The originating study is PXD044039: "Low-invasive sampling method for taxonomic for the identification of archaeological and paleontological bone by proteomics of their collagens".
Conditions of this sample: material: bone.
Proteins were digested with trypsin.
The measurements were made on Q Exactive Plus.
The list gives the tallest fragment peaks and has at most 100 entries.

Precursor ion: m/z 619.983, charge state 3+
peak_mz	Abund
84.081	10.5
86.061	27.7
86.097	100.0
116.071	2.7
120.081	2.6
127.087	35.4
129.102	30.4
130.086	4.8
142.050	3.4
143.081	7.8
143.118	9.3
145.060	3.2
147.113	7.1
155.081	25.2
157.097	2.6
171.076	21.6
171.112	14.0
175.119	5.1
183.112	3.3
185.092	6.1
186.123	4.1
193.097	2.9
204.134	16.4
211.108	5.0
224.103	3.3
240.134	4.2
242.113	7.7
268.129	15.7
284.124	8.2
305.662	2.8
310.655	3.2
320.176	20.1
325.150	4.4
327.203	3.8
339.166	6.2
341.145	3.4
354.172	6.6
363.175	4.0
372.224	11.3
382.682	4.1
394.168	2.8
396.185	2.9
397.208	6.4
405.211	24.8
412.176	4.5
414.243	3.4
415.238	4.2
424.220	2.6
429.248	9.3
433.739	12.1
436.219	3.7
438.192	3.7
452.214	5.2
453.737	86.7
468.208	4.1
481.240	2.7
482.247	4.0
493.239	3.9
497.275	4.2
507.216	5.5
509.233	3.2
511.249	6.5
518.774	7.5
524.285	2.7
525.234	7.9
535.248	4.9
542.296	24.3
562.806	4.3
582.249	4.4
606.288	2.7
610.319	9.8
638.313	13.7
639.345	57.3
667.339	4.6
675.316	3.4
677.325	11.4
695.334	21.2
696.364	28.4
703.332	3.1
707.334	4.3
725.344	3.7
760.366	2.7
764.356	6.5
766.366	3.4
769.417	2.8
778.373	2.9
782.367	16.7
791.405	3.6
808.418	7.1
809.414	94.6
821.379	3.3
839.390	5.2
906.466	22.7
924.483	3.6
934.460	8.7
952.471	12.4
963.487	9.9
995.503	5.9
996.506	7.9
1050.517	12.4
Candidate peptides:
#1 IGP[Oxidation]P[Oxidation]GPSGISGPP[Oxidation]GPP[Oxidation]GPAGK [65%]
#2 IGPP[Oxidation]GP[Oxidation]SGISGPP[Oxidation]GPP[Oxidation]GPAGK [5%]
Localization is not certain.
Observed mass: 1856.927 Da
Peak assignments for the leading candidate: {"K-NH3 immonium": 84.081, "L/I immonium": 86.097, "int. GP-CO": 127.087, "y1-H2O": 129.102, "y1-NH3": 130.086, "int. GP[Oxidation]-CO": 143.081, "a2": 143.118, "int. SG": 145.060, "y1": 147.113, "int. GP": 155.081, "int. PS-CO": 157.097, "int. GP[Oxidation]": 171.076, "b2": 171.112, "int. PP[Oxidation]-CO": 183.112, "int. PS": 185.092, "y2-H2O": 186.123, "y2": 204.134, "int. PP[Oxidation]": 211.108, "int. GPS-H2O": 224.103, "int. GPS": 242.113, "int. P[Oxidation]GP": 268.129, "int. GP[Oxidation]P[Oxidation]": 284.124, "y7++": 320.176, "int. GPP[Oxidation]G": 325.150, "int. P[Oxidation]GPA": 339.166, "int. GP[Oxidation]P[Oxidation]G": 341.145, "y4": 372.224, "int. P[Oxidation]GPAG": 396.185, "b4": 397.208, "y9++": 405.211, "y5": 429.248, "b5-H2O": 436.219, "y10++": 453.737, "int. P[Oxidation]P[Oxidation]GPS": 468.208, "y11++": 482.247, "int. PP[Oxidation]GPAG": 493.239, "int. PP[Oxidation]GPP[Oxidation]G": 535.248, "y6": 542.296, "a7": 610.319, "b7": 638.313, "y7": 639.345, "a8": 667.339, "b8-H2O": 677.325, "b8": 695.334, "y8": 696.364, "b9": 808.418, "y9": 809.414, "y10": 906.466, "a11": 924.483, "b11-H2O": 934.460, "b11": 952.471, "y11": 963.487, "y12": 1050.517}